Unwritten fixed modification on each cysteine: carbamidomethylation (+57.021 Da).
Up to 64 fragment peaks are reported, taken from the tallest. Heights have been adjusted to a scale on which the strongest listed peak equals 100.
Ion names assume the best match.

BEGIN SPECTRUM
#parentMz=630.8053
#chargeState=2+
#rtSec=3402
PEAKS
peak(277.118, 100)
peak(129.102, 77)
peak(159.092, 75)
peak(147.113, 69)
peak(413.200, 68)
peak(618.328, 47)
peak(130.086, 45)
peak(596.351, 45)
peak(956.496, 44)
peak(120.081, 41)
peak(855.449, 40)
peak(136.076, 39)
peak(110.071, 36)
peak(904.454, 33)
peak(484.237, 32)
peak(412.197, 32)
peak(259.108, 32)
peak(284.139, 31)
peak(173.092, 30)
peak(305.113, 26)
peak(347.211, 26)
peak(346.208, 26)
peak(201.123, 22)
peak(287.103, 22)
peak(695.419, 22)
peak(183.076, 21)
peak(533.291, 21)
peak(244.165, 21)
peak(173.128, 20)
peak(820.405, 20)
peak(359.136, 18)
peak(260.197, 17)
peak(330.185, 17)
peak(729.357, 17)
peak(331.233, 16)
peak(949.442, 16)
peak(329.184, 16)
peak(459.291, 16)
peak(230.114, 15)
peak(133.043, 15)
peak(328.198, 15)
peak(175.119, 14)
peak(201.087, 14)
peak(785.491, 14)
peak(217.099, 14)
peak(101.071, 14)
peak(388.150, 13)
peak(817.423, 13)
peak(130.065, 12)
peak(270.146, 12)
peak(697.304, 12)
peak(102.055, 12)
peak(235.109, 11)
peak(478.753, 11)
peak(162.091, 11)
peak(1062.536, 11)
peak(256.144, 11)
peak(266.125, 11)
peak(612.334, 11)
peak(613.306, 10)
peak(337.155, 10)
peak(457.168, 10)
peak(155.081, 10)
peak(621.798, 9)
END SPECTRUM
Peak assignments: 101.071 = imm. Q; 110.071 = imm. H; 120.081 = imm. F; 129.102 = y1-18; 130.086 = y1-17; 133.043 = imm. C(cam); 147.113 = y1; 260.197 = y2; 277.118 = a2; 287.103 = b2-18; 305.113 = b2; 331.233 = y3; 388.150 = b3-18; 459.291 = y4; 478.753 = y8^2; 596.351 = y5; 621.798 = prec-18^2; 695.419 = y6; 855.449 = y7; 956.496 = y8
Best hit: [Acetyl]-DFTCVHQALK
Confidence: low
Measured neutral mass: 1259.596 Da

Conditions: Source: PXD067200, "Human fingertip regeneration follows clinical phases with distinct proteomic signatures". Origin (species): Homo sapiens. Wound fluid proteins separated by gel; gel regions excised, reduced, alkylated, in-gel trypsin digested; retention time peptide standards spiked; nano-LC with trap column, 90 min gradient; Q Exactive HF data-dependent acquisition, label-free. The sample: material: wound fluid; clinical group: fingertip amputation wound; treatment: silicone finger cap. Digestion: trypsin. Measurements were performed with Q Exactive HF as the instrument.